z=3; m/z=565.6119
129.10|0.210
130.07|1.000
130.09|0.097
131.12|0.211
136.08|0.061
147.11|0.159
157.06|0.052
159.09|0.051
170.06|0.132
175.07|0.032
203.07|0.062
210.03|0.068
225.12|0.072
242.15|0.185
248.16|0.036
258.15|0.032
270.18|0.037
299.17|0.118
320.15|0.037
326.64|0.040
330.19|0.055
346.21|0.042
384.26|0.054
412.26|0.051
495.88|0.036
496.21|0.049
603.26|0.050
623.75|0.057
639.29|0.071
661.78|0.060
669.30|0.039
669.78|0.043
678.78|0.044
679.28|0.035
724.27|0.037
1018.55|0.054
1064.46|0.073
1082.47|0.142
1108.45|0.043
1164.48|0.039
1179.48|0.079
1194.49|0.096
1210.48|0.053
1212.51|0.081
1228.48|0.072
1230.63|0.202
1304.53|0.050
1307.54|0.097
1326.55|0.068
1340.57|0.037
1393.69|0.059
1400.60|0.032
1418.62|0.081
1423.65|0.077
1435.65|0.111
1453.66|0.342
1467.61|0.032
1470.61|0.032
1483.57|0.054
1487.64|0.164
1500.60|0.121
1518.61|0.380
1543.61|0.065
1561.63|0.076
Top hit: SDVYPDGFKGHMLTK (fairly high, 85%); else something unlisted (very low, 15%)
Formula: C76H115N19O23S | Calculated mass: 1693.8134 Da | Backbone bonds with an ion: 6 of 14 | Protein: Propionyl-CoA carboxylase alpha chain, mitochondrial (PCCA, P05165) | Location: 505-519 | Organism: Homo sapiens | Observed mass: 1693.814 Da | Specificity: one end was not made by the enzyme | Stretches of unproven order: S1-D2, P5-D6, G7-L13
Fragment matches: 129.10 y1-H2O | 130.09 y1-NH3 | 136.08 immonium Y | 147.11 y1 | 175.07 a2 | 203.07 b2 | 248.16 y2 | 1018.55 y9 | 1230.63 y11 | 1393.69 y12

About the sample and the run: Organism(s): Homo sapiens. Conditions of this sample: strain: HEK293T; material: cell lysate pulldown; extract: neutravidin affinity pulldown. The protease here was trypsin. Data acquired on Orbitrap Exploris 480. Fragment m/z values are singly charged equivalents where a charge could be assigned, and as recorded otherwise.